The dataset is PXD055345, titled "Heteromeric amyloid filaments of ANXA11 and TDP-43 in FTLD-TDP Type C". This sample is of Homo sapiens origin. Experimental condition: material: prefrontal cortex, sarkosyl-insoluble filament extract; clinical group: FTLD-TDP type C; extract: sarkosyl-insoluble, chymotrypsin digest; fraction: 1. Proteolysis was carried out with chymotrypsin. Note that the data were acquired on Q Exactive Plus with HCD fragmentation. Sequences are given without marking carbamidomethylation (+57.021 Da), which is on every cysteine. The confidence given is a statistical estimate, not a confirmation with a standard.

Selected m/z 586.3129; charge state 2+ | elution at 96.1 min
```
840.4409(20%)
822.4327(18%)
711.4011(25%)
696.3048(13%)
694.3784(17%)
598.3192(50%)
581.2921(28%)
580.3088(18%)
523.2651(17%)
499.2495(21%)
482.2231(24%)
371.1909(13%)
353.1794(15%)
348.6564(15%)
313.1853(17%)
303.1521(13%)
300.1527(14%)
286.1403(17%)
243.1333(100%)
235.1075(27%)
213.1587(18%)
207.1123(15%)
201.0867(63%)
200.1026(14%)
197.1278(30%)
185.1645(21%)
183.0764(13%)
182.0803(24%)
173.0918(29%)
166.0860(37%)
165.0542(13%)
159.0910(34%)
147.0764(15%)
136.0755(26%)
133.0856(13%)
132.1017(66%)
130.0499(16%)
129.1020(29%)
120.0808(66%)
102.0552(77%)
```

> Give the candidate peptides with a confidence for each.
QALGEVIEAEL (99%)

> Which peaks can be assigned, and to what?
  132.1017 y1
  200.1026 b2
  313.1853 b3
  499.2495 b5
  598.3192 b6
  711.4011 b7
  840.4409 b8
  243.1333 y2-H2O
  183.0764 b2-NH3
  353.1794 b4-NH3
  482.2231 b5-NH3
  580.3088 b6-H2O
  581.2921 b6-NH3
  694.3784 b7-NH3
  822.4327 b8-H2O
  173.0918 int(EA-CO)
  185.1645 int(VI-CO)
  201.0867 int(EA)
  213.1587 int(VI)
  286.1403 int(GEV)
  300.1527 int(LGE)
  371.1909 int(ALGE)
  102.0552 immonium E